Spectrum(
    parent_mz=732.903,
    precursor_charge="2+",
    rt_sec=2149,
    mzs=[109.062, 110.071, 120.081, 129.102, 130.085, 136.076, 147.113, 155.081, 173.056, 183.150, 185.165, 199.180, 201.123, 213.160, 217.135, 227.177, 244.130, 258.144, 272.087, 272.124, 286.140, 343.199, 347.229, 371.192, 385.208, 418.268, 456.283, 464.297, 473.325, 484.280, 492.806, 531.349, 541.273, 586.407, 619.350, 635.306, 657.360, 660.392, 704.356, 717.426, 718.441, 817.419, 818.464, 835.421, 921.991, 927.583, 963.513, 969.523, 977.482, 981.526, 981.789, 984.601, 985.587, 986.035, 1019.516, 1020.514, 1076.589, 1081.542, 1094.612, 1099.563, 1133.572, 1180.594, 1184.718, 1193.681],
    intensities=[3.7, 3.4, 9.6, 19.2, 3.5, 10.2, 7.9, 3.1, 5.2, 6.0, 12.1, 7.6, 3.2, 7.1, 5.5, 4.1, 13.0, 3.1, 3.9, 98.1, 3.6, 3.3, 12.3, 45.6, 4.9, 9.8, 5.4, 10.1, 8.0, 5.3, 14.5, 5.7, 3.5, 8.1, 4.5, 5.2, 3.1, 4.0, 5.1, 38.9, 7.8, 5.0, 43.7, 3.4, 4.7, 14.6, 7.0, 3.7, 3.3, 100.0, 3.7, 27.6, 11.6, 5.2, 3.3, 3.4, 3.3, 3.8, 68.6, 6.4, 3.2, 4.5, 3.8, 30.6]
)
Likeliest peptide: DGVVIYTGELASLK
Confidence in the match: confident, 99%
Modified residues: none; Matched intensity: 65%; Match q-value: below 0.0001; Precursor neutral mass: 1463.791 Da; Order not fixed by the main ion series: D1-G2, T7-G8, S12-L13
Matched peaks: 129.10 y1-H2O | 130.09 y1-NH3 | 136.08 Imm-Y | 147.11 y1 | 173.06 b2 | 185.17 int. VI-CO | 201.12 int. SL | 213.16 int. VI | 244.13 a3 | 272.12 b3 | 343.20 a4 | 347.23 y3 | 371.19 b4 | 418.27 y4 | 456.28 a5 | 484.28 b5 | 531.35 y5 | 660.39 y6 | 818.46 y8 | 963.51 y9-H2O | 981.53 y9 | 1094.61 y10 | 1193.68 y11
Likely co-fragmented peptide: LLKELNDADSIGPIMLGLRK [z=3] - 227.18 b2 | 586.41 y5 | 927.58 y8 | 984.60 y9 | 1099.56 b10 | 1184.72 y11

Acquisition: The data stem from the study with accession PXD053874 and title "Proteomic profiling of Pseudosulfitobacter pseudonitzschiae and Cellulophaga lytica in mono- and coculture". The study covers Cellulophaga lytica and Pseudosulfitobacter pseudonitzschiae. Sample conditions: material: cells from agar colonies; medium: RMAR agar (1.2% agar). The protease here was trypsin. Instrument used: Orbitrap Exploris 480. Fragmentation used: HCD.